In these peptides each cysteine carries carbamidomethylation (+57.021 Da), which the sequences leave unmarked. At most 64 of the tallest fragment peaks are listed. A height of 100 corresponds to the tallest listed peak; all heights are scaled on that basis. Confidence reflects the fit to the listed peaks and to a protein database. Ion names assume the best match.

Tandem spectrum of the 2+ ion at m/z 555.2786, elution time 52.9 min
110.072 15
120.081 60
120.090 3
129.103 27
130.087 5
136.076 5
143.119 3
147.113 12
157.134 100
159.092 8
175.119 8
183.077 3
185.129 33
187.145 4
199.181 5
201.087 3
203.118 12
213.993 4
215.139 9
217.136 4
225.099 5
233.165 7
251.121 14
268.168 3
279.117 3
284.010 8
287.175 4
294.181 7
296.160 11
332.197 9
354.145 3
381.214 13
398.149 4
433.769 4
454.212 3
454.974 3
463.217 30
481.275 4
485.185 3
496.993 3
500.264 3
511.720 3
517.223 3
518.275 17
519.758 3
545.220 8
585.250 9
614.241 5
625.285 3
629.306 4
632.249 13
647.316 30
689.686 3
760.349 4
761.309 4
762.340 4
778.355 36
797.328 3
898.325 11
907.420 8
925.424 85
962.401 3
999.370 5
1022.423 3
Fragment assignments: 157.134 a2, 925.424 y7, 120.081 F immonium, 778.355 y6, 185.129 b2, 463.217 y7^2+, 647.316 y5, 129.103 y1-H2O, 518.275 y4, 110.072 H immonium, 251.121 internal-FM-CO, 381.214 y3, 147.113 y1, 332.197 b3, 907.420 y7-H2O, 545.220 internal-FMEH, 294.181 y2, 130.087 y1-NH3, 225.099 internal-HS, 398.149 internal-MEH, 629.306 y5-H2O, 760.349 y6-H2O, 485.185 internal-MEHS, 279.117 internal-FM, 500.264 y4-H2O, 519.758 y8^2+, 454.212 y7-H2O^2+
What it could be:
  AIFMEHSFK | 0.99
Elemental formula: C52H76N12O13S | Calculated mass: 1108.5376 Da | Precursor mass error: +4.6 ppm | Protein match: Guanylate-binding protein 6 (GBP6, Q6ZN66) | Protein positions: 365-373 | Precursor neutral mass: 1108.543 Da

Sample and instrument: Taxon: Homo sapiens. Fragmentation was done with HCD.